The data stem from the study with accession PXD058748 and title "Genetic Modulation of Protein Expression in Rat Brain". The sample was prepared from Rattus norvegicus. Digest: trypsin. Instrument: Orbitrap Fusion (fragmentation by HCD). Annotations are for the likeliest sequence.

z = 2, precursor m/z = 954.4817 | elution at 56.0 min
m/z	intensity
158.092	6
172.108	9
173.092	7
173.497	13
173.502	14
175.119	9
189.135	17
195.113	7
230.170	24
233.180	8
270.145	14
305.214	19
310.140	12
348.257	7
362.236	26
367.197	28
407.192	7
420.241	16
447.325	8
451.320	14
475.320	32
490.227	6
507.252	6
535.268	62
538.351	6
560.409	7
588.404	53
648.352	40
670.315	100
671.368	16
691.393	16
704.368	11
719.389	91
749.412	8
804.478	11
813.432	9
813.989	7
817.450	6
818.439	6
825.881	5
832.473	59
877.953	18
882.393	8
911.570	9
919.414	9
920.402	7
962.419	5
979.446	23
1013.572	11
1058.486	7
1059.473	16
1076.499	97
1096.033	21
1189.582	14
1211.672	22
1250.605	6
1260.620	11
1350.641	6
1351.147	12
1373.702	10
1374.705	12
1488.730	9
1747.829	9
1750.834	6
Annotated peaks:
670.315  y6
1076.499  y10
719.389  b4
535.268  b2
832.473  b5
648.352  b3
979.446  y9
305.214  tag ion
1059.473  y10-NH3
420.241  b1
691.393  a4
1189.582  y11
1374.705  y13 isotope
310.140  PPD internal
1260.620  y12
804.478  a5
1373.702  y13
175.119  y1
1488.730  y14
882.393  y8
1058.486  y10-H2O
407.192  PPPD internal
195.113  PP internal
158.092  y1-NH3
507.252  y5
490.227  y9 2+
962.419  y9-NH3
Matches:
* (+304.21)-DDLALPPPDYGTSSR	99%
Modified residues: a TMTpro tag on the N-terminus
Formula: C77[13C]7H131N19[15N]2O29
Theoretical neutral mass: 1906.9597 Da
Error: -5.7 ppm
Share of listed intensity explained: 58%
Cleavages seen: 10 of 14
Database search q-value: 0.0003
Organism: Rattus norvegicus